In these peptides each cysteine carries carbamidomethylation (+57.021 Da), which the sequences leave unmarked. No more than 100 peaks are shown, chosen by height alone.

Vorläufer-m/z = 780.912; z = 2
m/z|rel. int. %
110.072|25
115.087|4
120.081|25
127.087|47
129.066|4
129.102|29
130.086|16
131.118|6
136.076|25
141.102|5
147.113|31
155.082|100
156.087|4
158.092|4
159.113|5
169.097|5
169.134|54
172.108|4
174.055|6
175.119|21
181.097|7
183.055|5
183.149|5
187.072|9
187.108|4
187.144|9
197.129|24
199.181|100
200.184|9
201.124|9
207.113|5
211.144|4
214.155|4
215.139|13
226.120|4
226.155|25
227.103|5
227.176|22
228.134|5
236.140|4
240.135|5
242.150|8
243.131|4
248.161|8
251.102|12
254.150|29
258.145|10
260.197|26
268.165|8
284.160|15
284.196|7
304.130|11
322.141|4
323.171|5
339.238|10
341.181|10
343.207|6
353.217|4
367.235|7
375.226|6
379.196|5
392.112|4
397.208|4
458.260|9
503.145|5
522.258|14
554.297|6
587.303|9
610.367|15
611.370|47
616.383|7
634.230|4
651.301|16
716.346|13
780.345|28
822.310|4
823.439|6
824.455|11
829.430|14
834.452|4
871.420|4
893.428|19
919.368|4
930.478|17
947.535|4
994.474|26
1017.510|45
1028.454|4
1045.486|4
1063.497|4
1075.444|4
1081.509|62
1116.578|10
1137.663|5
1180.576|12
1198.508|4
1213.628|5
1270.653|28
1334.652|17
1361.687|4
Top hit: LIGPVSTLEEM(ox)DIK
How sure: 99%
Modified residues: oxidation on M11
Theoretical neutral mass: 1559.8117 Da
Bond coverage: 11 of 13
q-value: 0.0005
Neutral mass: 1559.809 Da
Termini: one end was not made by the enzyme
Stretches of unproven order: L8-E9
What each peak is:
m/z 129.102: y1-H2O
m/z 130.086: y1-NH3
m/z 147.113: y1
m/z 199.181: a2
m/z 200.184: a2 13C
m/z 227.176: b2
m/z 254.150: GPV internal
m/z 260.197: y2
m/z 268.165: IGP internal
m/z 284.160: PVS internal
m/z 284.196: b3
m/z 341.181: GPVS internal
m/z 367.235: IGPV internal
m/z 375.226: y3
m/z 392.112: EM(ox)D internal
m/z 458.260: y4-CH4SO
m/z 522.258: y4
m/z 587.303: y5-CH4SO
m/z 651.301: y5
m/z 716.346: y6-CH4SO
m/z 829.430: y7-CH4SO
m/z 893.428: y7
m/z 930.478: y8-CH4SO
m/z 994.474: y8
m/z 1017.510: y9-CH4SO
m/z 1063.497: y9-H2O
m/z 1081.509: y9
m/z 1116.578: y10-CH4SO
m/z 1180.576: y10
m/z 1213.628: y11-CH4SO
m/z 1270.653: y12-CH4SO
m/z 1334.652: y12

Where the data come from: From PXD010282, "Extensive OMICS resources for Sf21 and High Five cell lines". Species in the dataset: Spodoptera frugiperda and Trichoplusia ni. Recorded for this sample: strain: Sf21; material: cells; extract: tryptic peptides, high pH reversed-phase prefractionated; method: MaxQuant Andromeda peak list, HCD FTMS. Proteolysis was carried out with trypsin. Note that fragments of known charge are reported as if singly charged.